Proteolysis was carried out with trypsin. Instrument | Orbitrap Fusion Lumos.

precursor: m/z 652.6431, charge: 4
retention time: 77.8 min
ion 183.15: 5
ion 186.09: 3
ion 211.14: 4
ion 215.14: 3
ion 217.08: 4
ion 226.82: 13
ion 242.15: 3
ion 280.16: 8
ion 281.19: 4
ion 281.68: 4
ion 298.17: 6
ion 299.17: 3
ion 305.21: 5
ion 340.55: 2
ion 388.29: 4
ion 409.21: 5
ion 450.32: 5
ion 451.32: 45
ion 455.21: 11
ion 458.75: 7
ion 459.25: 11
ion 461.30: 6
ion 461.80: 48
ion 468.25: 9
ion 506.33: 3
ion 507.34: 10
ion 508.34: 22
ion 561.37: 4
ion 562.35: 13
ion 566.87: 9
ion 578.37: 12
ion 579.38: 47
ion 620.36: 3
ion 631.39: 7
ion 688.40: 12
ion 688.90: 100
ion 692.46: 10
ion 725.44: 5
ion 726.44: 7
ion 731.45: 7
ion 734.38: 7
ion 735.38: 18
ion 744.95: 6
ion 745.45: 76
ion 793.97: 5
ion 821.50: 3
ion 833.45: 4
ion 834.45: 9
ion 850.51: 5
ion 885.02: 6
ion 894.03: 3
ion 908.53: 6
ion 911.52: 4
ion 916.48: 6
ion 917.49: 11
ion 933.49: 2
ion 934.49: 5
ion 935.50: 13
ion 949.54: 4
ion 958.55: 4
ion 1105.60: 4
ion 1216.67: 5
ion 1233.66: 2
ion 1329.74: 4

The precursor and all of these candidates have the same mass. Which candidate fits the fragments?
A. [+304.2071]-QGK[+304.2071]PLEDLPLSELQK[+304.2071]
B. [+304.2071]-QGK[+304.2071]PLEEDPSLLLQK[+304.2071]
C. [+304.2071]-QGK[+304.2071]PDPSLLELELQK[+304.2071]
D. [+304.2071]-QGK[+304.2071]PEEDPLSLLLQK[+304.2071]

Option A: [+304.2071]-QGK[+304.2071]PLEDLPLSELQK[+304.2071].

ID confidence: high
Fragment annotation: 183.15 (internal PL-CO), 211.14 (internal PL), 217.08 (internal SE), 242.15 (internal LQ), 280.16 (internal PLS-H2O), 281.68 (y2-NH3 2+), 298.17 (internal PLS), 305.21 (tag ion), 451.32 (y1), 455.21 (internal PLED), 461.80 (b3 2+), 561.37 (y2-H2O), 562.35 (y2-NH3), 566.87 (b5 2+), 579.38 (y2), 631.39 (b6 2+), 688.90 (b7 2+), 692.46 (y3), 745.45 (b8 2+), 793.97 (b9 2+), 821.50 (y4), 850.51 (b10 2+), 885.02 (b11-H2O 2+), 894.03 (b11 2+), 908.53 (y5), 949.54 (b12-H2O 2+), 958.55 (b12 2+), 1329.74 (y9-NH3)